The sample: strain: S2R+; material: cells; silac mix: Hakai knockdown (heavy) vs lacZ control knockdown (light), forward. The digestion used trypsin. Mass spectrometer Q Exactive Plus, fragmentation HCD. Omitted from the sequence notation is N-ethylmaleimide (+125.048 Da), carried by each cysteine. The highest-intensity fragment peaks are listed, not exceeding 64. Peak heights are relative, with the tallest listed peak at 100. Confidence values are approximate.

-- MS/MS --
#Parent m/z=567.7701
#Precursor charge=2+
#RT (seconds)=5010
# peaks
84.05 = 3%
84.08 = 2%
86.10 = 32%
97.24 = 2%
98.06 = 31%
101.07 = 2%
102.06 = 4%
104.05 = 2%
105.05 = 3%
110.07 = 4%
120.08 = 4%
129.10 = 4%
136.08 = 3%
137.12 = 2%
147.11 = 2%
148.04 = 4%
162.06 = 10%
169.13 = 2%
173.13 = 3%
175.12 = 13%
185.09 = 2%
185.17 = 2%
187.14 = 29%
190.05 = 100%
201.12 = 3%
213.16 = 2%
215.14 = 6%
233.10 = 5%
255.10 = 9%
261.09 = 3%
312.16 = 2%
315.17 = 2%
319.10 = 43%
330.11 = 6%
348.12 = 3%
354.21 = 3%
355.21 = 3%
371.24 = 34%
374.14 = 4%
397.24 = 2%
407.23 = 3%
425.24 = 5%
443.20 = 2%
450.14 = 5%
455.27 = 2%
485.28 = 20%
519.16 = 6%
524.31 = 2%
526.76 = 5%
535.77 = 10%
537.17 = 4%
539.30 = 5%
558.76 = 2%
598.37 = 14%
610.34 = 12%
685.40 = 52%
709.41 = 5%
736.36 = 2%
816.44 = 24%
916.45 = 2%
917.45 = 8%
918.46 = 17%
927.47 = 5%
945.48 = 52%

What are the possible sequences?
- [+42.0106]-M[+15.9949]EMSLNPVR [99%]

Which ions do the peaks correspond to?
m/z 175.12: y1
m/z 371.24: y3
m/z 485.28: y4
m/z 598.37: y5
m/z 685.40: y6
m/z 816.44: y7
m/z 945.48: y8
m/z 190.05: b1
m/z 319.10: b2
m/z 450.14: b3
m/z 537.17: b4
m/z 354.21: y3-NH3
m/z 927.47: y8-H2O
m/z 255.10: b2-CH4SO
m/z 519.16: b4-H2O
m/z 162.06: a1
m/z 535.77: precursor-CH4SO++
m/z 558.76: precursor-H2O++
m/z 173.13: internal SL-CO
m/z 201.12: internal SL
m/z 233.10: internal EM-CO
m/z 261.09: internal EM
m/z 315.17: internal SLN
m/z 330.11: internal EMS-H2O
m/z 348.12: internal EMS
m/z 84.05: E-H2O immonium
m/z 86.10: L/I immonium
m/z 102.06: E immonium
m/z 104.05: M immonium

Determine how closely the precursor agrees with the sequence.
Theory gives m/z 567.7677; the error is then +4.2 ppm.

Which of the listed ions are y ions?
y1, y3, y4, y5, y6, y7 and y8.